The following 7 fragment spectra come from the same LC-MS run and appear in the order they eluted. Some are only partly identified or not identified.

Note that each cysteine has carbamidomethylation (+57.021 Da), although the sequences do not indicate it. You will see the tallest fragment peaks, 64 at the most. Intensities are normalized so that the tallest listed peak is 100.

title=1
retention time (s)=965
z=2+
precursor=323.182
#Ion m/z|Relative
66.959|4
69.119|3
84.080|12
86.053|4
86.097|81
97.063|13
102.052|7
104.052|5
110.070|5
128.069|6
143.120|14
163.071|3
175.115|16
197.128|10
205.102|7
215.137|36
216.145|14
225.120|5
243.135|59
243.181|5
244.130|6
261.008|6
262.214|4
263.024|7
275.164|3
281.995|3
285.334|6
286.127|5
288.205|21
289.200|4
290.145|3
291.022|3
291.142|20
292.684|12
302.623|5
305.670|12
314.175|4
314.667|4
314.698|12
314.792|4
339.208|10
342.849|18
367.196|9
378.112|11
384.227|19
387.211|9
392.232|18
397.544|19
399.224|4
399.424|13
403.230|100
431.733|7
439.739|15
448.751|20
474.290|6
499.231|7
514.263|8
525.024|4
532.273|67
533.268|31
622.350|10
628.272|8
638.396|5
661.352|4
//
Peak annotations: no assignments
First choice: not identified

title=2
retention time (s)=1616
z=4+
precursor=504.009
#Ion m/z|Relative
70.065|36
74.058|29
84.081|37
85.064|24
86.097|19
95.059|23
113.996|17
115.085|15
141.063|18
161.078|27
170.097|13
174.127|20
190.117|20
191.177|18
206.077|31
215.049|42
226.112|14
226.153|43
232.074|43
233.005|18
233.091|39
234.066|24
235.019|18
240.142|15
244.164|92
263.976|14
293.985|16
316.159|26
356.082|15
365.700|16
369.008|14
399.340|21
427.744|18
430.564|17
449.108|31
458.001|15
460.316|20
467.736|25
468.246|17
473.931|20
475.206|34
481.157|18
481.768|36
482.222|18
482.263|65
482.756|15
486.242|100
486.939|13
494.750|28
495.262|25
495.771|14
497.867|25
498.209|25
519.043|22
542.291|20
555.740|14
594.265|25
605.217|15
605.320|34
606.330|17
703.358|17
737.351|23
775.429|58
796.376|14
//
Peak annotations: no assignments
First choice: unassigned

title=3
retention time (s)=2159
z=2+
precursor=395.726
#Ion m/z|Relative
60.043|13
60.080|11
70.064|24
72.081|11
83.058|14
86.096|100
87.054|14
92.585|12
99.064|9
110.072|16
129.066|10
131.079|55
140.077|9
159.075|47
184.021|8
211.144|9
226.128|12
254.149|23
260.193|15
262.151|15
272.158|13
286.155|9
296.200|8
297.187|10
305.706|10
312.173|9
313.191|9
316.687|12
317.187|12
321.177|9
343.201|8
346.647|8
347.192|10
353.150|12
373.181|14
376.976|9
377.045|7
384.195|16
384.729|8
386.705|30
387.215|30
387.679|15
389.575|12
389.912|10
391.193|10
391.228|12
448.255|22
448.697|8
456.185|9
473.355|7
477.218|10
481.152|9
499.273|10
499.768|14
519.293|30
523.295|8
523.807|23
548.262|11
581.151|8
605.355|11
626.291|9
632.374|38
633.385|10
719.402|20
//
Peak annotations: y4 (448.255); y5 +A (519.293); y6 +L (632.374); y6++ (316.687); y7 +S (719.402); b2 +AS (159.075); b3 +L (272.158); b4 +A (343.201); b3-H2O (254.149); a2 (131.079); parent-NH3++ (387.215); imm S (60.043); imm P (70.064); imm L/I (86.096)
First choice: ASLAPGFK
Reliability: very low, 30%
Not ruled out: another sequence or form - medium, 70%

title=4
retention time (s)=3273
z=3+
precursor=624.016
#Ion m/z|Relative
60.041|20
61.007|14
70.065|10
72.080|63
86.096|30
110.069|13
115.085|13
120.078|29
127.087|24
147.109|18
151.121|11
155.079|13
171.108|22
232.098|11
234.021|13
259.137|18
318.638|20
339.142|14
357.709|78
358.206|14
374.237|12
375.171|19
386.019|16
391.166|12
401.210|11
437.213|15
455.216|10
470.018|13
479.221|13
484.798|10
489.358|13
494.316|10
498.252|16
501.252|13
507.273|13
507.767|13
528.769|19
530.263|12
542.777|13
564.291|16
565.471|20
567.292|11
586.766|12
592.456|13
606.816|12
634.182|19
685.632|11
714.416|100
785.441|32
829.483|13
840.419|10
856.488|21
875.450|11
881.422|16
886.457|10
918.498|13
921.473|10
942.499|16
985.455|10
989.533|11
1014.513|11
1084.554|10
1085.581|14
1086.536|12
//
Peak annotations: no assignments
First choice: no peptide assigned

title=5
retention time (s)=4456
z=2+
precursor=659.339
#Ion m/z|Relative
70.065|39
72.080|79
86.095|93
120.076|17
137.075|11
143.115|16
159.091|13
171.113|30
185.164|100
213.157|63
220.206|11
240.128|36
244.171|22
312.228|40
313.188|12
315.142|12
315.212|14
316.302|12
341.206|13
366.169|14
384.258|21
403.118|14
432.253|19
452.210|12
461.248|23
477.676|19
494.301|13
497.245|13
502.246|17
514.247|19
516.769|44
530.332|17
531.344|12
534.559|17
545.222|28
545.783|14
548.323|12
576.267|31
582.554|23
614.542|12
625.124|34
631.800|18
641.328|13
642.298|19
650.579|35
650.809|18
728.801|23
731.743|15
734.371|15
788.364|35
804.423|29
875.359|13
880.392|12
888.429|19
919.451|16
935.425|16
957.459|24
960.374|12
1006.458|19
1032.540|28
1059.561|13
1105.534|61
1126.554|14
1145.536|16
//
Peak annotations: y4 (461.248); y5 +D (576.267); y7 +PD (788.364); y8 +F (935.425); y9 +A (1006.458); y10 +V (1105.534); b2 +IV (213.157); b3 +V (312.228); b5 +AF (530.332); a2 (185.164); internal VA (171.113); internal GAW (315.142); imm P (70.065); imm V (72.080); imm L/I (86.095); imm W (159.091)
First choice: IVVAFPDDGAWK
Reliability: medium, 65%
Not ruled out: another sequence or form - very low, 35%

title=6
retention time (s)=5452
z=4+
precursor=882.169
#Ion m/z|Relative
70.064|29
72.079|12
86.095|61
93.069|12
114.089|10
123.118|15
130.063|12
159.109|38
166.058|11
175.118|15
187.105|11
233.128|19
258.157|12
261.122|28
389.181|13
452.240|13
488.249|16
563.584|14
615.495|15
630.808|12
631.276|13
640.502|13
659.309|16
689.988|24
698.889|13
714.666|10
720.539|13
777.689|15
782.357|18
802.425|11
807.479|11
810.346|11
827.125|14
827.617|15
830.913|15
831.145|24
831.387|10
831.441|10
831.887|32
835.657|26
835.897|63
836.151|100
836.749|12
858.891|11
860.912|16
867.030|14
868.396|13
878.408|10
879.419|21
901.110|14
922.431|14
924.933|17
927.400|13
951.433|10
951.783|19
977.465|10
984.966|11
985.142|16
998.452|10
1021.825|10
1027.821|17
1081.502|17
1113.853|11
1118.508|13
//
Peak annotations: no assignments
First choice: unidentified

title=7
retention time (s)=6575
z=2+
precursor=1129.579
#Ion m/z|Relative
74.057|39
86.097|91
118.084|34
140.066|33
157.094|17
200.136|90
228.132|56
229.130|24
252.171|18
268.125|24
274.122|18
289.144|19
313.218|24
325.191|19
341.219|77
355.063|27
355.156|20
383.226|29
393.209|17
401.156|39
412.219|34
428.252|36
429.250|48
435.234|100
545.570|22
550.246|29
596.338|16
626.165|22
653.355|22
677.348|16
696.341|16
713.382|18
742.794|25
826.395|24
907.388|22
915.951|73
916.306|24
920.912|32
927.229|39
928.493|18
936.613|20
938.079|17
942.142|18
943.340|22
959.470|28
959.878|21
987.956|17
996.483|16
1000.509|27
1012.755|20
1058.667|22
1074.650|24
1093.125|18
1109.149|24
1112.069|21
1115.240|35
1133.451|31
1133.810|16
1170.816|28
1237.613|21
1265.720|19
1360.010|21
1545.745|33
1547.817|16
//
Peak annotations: y3 +PYR (435.234); y6 +LYD (826.395); y12 (1545.745); y15++ +PST (915.951); y16++ +S (959.470); b2 +NL (228.132); b3 +L (341.219); b4 +S (428.252); b7 +PST (713.382); a2 (200.136); a3 (313.218); imm L/I (86.097)
First choice: NLLSPSTPLFFNTLYDPYR
Reliability: low, 55%
Not ruled out: another sequence or form - low, 45%

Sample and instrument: Taxon: Morus alba. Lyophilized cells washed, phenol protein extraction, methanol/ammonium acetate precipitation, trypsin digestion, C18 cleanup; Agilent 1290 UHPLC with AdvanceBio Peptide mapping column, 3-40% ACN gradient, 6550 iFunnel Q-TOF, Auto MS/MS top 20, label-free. Sample conditions: material: suspension culture cells; extract: total protein, phenol extraction, tryptic digest. enzyme=trypsin. The fragmentation method was CID, and the measurements were made on 6550 iFunnel Q-TOF LC/MS.